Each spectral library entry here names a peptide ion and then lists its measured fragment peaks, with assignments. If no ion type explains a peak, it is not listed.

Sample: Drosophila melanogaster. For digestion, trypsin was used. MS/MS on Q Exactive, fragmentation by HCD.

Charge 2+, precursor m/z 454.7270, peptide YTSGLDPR
112.087   1 = R-NH3 immonium,
136.076   41 = Y immonium,
145.061   1 = SG internal,
158.092   1 = y1-NH3+,
161.092   1 = TS-CO internal,
171.077   1 = TS-H2O internal,
175.119   12 = y1+,
189.087   1 = TS internal,
237.123   17 = a2+,
247.108   5 = b2-H2O+,
254.161   2 = y2-H2O+,
255.145   5 = y2-NH3+,
258.144   2 = SGL internal,
265.118   4 = b2+,
272.172   100 = y2+,
334.140   1 = b3-H2O+,
373.171   2 = SGLD internal,
557.303   3 = y5+,
644.336   12 = y6+,
745.382   4 = y7+
Confidence: firm

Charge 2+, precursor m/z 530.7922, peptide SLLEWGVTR
102.055   4 = E immonium,
112.087   2 = R-NH3 immonium,
158.092   5 = y1-NH3+,
159.091   10 = W immonium,
173.128   100 = a2+,
175.119   18 = y1+,
183.112   3 = b2-H2O+,
199.180   4 = LL-CO internal,
201.123   53 = b2+,
215.138   15 = LE-CO internal,
227.175   3 = LL internal,
243.133   14 = LE internal,
244.108   2 = WG internal,
258.146   2 = GVT internal,
259.139   7 = y2-NH3+,
276.165   8 = y2+,
301.158   4 = y5-NH3++,
314.207   8 = b3+,
375.237   3 = y3+,
415.232   2 = y4-NH3+,
432.255   31 = y4+,
601.309   4 = y5-NH3+,
618.334   66 = y5+,
729.366   7 = y6-H2O+,
747.376   49 = y6+,
860.460   48 = y7+
Confidence: firm

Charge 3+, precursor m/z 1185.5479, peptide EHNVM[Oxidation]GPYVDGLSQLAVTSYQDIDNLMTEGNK
101.071   26 = Q immonium,
129.102   50 = y1-H2O+,
130.086   10 = y1-NH3+,
136.075   41 = Y immonium,
147.112   23 = y1+,
201.123   9 = LS internal,
215.102   9 = VD internal,
216.098   34 = SQ internal,
240.134   20 = GLS-H2O internal,
258.144   11 = GLS internal,
267.108   26 = b2+,
318.177   52 = y3+,
329.182   27 = LSQ internal,
343.161   18 = IDN internal,
373.171   17 = DGLS internal,
381.151   9 = b3+,
429.210   19 = y4-H2O+,
447.219   38 = y4+,
462.208   21 = b4-H2O+,
480.219   30 = b4+,
548.265   100 = y5+,
608.262   33 = b11++,
609.245   29 = b5-H2O+,
627.247   31 = b5+,
664.798   26 = b12++,
679.304   70 = y6+,
699.308   23 = b13-H2O++,
763.342   20 = b14-H2O++,
772.342   28 = b14++,
792.385   22 = y7+,
819.879   21 = b15-H2O++,
828.875   26 = b15++,
864.403   22 = b16++,
906.438   36 = y8+,
944.390   23 = b8+,
1021.462   59 = y9+,
1043.464   44 = b9+,
1134.540   34 = y10+,
1158.482   10 = b10+,
1215.499   25 = b11+,
1249.582   36 = y11+,
1328.577   28 = b12+,
1360.589   19 = y12-NH3+,
1377.610   25 = y12+,
1728.772   47 = y15+,
1827.811   24 = y16+
Confidence: firm